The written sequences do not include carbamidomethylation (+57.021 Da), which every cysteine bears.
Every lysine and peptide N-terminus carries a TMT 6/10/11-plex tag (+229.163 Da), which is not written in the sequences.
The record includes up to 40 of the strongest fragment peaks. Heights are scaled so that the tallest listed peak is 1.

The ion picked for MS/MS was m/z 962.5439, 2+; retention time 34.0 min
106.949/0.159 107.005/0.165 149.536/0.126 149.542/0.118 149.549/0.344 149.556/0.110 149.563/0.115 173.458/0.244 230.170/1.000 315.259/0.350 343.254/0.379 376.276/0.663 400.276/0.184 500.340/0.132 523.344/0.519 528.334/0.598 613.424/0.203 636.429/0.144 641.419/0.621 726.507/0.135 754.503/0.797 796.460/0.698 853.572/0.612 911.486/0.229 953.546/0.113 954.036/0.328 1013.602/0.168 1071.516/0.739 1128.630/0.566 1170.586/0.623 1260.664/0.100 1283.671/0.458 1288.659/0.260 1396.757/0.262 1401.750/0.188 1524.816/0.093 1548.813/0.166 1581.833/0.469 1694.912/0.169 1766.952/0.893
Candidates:
* IGQLLVCN(+0.98)CIFK - 0.99
Calculated mass: 1923.0728 Da | Precursor error: +0.3 ppm | Backbone bonds with an ion: 11 of 11 | Protein: Protein-glutamine gamma-glutamyltransferase 4 (TGM4, P49221) | Measured neutral mass: 1923.073 Da
Explained peaks: 230.170: intact tag; 754.503: b5; 1071.516: y6; 796.460: y4; 376.276: y1; 1170.586: y7; 641.419: b4; 853.572: b6; 528.334: b3; 1128.630: b8; 523.344: y2; 1581.833: y11; 1283.671: y8; 343.254: b1; 315.259: a1; 954.036: precursor-NH3 2+; 1396.757: y9; 1288.659: b9; 911.486: y5; 613.424: a4; 1401.750: b10; 400.276: b2; 1013.602: b7; 1548.813: b11; 636.429: y3; 726.507: a5; 500.340: a3; 953.546: precursor-H2O 2+; 1260.664: a9; 1524.816: y10

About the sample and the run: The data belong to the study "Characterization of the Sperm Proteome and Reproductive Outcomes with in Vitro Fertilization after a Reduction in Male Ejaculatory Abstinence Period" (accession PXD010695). The analysed material came from Homo sapiens. Recorded for this sample: material: sperm from semen; clinical group: normal. Proteins were cut into peptides with trypsin. Precursors were fragmented using HCD; instrument: Orbitrap Fusion.